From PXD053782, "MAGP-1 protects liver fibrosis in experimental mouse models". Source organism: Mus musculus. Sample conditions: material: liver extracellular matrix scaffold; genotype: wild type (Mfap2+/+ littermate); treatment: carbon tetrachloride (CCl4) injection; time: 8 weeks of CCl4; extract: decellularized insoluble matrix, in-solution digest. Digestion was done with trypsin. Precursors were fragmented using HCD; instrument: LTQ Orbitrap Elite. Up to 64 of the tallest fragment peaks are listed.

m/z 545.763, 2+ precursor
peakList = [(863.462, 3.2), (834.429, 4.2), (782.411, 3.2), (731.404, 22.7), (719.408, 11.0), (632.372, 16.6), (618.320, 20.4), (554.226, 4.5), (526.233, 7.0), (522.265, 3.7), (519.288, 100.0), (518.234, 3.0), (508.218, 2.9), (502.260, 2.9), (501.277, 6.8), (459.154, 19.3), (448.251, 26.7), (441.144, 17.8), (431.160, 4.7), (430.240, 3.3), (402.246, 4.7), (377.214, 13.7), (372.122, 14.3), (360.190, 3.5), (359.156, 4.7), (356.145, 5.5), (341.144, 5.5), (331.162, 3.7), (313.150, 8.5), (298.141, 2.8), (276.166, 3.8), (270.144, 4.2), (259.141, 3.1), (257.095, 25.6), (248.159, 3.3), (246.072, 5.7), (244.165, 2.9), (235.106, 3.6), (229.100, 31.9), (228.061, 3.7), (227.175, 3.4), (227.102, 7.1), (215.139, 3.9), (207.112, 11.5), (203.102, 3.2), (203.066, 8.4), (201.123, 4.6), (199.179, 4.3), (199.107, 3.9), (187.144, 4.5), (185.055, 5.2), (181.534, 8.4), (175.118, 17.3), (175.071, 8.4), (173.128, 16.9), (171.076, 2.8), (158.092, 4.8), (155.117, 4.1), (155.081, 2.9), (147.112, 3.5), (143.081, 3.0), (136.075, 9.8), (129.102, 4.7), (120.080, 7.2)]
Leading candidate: C[Pyro-carbamidomethyl]LDSIAATTR (0.75); or something unlisted (0.25)
Precursor neutral mass: 1089.511 Da
Matched peaks:
- 143.081: internal AA
- 158.092: y1-NH3
- 173.128: internal SI-CO
- 175.071: internal DS-CO
- 175.118: y1
- 185.055: internal DS-H2O
- 201.123: internal SI
- 203.066: internal DS
- 203.102: internal TT
- 229.100: a2
- 257.095: b2
- 259.141: y2-NH3
- 276.166: y2
- 360.190: y3-NH3
- 372.122: b3
- 377.214: y3
- 430.240: y4-H2O
- 431.160: a4
- 441.144: b4-H2O
- 448.251: y4
- 459.154: b4
- 501.277: y5-H2O
- 502.260: y5-NH3
- 519.288: y5
- 554.226: b5-H2O
- 632.372: y6
- 719.408: y7
- 834.429: y8